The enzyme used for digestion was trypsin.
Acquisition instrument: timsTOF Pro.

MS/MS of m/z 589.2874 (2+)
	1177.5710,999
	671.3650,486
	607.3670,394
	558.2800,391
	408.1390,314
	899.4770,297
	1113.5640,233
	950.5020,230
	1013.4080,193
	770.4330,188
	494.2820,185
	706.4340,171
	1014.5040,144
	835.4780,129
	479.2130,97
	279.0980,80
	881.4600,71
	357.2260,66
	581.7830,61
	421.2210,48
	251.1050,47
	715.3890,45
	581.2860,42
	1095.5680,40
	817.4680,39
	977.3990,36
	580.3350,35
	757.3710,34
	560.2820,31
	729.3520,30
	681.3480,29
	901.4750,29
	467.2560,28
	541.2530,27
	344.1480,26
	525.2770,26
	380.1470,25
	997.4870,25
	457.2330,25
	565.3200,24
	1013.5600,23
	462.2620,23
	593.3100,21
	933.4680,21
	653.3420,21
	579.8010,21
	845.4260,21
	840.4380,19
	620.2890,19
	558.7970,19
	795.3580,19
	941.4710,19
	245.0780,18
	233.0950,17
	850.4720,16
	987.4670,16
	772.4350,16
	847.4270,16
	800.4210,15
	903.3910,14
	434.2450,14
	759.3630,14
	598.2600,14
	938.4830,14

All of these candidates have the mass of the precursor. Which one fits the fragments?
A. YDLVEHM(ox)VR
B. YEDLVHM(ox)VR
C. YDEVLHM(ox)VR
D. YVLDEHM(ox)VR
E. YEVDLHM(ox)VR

Final answer: C, YDEVLHM(ox)VR. Ion types: b and y; matched: 6 for A, 6 for B, 9 for C, 4 for D and 5 for E.

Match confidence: very strong
Assignments: a2 251.1050 | b2 279.0980 | y3-CH4SO 357.2260 | a3 380.1470 | b3 408.1390 | y3 421.2210 | y4-CH4SO 494.2820 | y4-NH3 541.2530 | y4 558.2800 | y5-CH4SO 607.3670 | b5 620.2890 | y5 671.3650 | y6-CH4SO 706.4340 | y6 770.4330 | y7-CH4SO 835.4780 | y7-H2O 881.4600 | y7 899.4770 | y8-CH4SO 950.5020 | y8-NH3 997.4870 | y8 1014.5040 | prec 1177.5710